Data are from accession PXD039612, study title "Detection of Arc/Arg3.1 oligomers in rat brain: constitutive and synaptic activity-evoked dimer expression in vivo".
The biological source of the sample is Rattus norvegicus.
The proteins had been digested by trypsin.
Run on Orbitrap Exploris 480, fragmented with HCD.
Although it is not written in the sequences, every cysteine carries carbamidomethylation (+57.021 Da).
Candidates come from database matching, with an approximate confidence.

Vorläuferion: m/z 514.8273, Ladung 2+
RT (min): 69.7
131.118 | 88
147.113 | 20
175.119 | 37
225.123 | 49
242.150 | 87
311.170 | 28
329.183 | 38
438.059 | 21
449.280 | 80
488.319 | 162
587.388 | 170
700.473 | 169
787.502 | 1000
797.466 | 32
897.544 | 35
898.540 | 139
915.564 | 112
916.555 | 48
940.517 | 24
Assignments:
175.119: y1
225.123: b2-17
242.150: b2
311.170: b3-18
329.183: b3
449.280: y8-18^2+
488.319: y4
587.388: y5
700.473: y6
787.502: y7
897.544: y8-18
898.540: y8-17
915.564: y8
Proposed peptide: IQSLVSILR
Assignment confidence: 99%
Other contenders: none in contention
PTMs: none; Monoisotopic mass: 1027.6390 Da; Explained intensity: 90%; Organism: Rattus norvegicus; Neutral mass: 1027.640 Da